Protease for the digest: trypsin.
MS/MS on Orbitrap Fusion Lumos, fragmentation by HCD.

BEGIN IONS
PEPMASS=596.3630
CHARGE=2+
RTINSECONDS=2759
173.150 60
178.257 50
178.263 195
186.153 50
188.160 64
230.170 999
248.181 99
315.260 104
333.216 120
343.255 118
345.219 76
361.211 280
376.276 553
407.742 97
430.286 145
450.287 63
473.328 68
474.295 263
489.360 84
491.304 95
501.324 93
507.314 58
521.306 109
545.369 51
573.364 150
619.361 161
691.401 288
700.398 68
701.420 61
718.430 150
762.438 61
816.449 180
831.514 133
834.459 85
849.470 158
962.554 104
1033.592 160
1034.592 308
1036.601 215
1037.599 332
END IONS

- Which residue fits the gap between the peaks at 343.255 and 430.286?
  The observed gap, 87.031, agrees with the residue mass of serine (S), 87.032.

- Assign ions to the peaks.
  - 230.17: intact tag
- 315.26: a1
- 343.26: b1
- 376.28: y1
- 430.29: b2
- 473.33: a3
- 501.32: b3
- 507.31: y2
- 691.40: y4
- 762.44: y5
- 816.45: b6
- 849.47: y6

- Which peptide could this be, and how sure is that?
  [+229.1629]-ISAPSMK[+229.1629] (secure)

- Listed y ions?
  y1, y2, y4, y5 and y6.

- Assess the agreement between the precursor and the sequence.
  The theoretical m/z is 596.3622, which gives an error of +1.3 ppm.